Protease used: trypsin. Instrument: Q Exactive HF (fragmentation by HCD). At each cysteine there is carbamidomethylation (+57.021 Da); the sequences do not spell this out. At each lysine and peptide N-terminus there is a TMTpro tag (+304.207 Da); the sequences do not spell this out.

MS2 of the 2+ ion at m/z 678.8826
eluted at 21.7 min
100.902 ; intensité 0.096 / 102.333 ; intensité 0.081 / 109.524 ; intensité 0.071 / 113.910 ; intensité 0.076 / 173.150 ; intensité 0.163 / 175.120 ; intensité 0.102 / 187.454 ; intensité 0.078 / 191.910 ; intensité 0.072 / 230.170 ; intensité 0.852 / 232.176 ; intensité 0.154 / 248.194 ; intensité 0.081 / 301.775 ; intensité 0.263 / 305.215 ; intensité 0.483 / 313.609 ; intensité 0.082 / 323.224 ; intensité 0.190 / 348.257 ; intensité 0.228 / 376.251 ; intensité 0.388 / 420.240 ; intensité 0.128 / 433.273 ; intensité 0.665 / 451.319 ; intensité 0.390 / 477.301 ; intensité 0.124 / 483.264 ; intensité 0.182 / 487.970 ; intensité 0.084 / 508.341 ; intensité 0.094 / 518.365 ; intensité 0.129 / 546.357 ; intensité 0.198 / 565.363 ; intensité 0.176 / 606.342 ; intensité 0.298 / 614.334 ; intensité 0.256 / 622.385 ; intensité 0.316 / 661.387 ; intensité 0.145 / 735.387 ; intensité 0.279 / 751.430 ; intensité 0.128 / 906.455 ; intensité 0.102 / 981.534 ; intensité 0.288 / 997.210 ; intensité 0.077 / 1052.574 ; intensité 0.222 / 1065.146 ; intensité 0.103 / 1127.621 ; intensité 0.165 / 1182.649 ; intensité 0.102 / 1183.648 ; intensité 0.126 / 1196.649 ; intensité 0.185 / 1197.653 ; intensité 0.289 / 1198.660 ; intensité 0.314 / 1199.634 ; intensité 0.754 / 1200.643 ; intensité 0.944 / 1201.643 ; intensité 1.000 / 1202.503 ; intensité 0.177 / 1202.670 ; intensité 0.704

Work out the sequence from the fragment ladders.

The precursor has m/z 678.8826 and charge 2+, which gives a neutral mass of 1355.751 Da.

The y ions, taken from the C-terminus, build up from water plus a proton (19.018):
y1 451.319: +432.301 = K(+304.21)
y2 508.341: +57.022 = G
y3 565.363: +57.022 = G
y4 622.385: +57.022 = G
y5 751.430: +129.045 = E
y7 981.534: +230.104 = a gap, perhaps E + T, or M + V
What is left from the last y ion to MH+: 375.22 = A with the terminal +304.21

b ladder (N-terminus first), start = proton (1.007):
b1 376.251: +375.244 = A with the terminal +304.21
b2 477.301: +101.050 = T
b3 606.342: +129.041 = E
b4 735.387: +129.045 = E
b 906.455: +171.068 = a gap, perhaps G + N
From the end of the b ladder to the whole peptide (MH+, less water): 432.29 = K(+304.21)

We match the spectrum to ATEEGGGK, calculated mass 1355.754 Da.

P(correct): 0.99
What each peak is:
  451.319 y1 +K
  508.341 y2 +G
  565.363 y3 +G
  622.385 y4 +G
  751.430 y5 +E
  981.534 y7 +TE
  376.251 b1 +A
  477.301 b2 +T
  606.342 b3 +E
  735.387 b4 +E
  906.455 b7 +GGG
  348.257 a1
  305.215 tag ion